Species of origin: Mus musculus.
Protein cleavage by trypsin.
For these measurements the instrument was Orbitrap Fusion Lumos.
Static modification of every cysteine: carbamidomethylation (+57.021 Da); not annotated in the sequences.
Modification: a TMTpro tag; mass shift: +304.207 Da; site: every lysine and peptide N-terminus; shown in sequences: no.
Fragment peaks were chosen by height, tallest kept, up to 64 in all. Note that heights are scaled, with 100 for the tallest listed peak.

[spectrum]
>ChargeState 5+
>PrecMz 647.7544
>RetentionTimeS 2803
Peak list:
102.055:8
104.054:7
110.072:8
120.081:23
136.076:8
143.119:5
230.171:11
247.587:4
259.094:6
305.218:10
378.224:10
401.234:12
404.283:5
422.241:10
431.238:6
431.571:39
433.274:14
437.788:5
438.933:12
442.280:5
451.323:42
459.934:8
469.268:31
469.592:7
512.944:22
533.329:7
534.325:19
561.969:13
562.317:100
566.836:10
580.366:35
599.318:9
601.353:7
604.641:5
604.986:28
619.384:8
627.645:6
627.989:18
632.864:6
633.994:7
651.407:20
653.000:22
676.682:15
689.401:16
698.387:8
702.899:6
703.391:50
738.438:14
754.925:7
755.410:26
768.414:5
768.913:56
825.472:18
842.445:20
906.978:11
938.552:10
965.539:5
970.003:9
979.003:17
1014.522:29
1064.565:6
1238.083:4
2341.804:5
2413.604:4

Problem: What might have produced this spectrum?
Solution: HKEECLMFESGAVAVLSSAEK (0.99)

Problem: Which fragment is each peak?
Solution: 451.323 (y1), 580.366 (y2), 651.407 (y3), 738.438 (y4), 825.472 (y5), 938.552 (y6), 442.280 (b1), 437.788 (b2(2+)), 566.836 (b4(2+)), 378.224 (b4(3+)), 431.571 (b5(3+)), 703.391 (b6(2+)), 469.268 (b6(3+)), 768.913 (b7(2+)), 512.944 (b7(3+)), 842.445 (b8(2+)), 561.969 (b8(3+)), 906.978 (b9(2+)), 604.986 (b9(3+)), 633.994 (b10(3+)), 979.003 (b11(2+)), 653.000 (b11(3+)), 1014.522 (b12(2+)), 676.682 (b12(3+)), 702.899 (y12-18(2+)), 970.003 (b11-18(2+)), 259.094 (internal-EE), 102.055 (E immonium), 104.054 (M immonium), 110.072 (H immonium), 120.081 (F immonium), 305.218 (intact tag)

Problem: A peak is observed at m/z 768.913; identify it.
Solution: Peak m/z 768.913 -> b7(2+): the first 7 residues (HKEECLM), charge 2+.

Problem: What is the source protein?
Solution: Synaptojanin-1 (Synj1, Q8CHC4), residues 26 to 46.

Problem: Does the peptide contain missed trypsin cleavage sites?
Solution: The enzyme failed to cut after K2, giving a count of 1.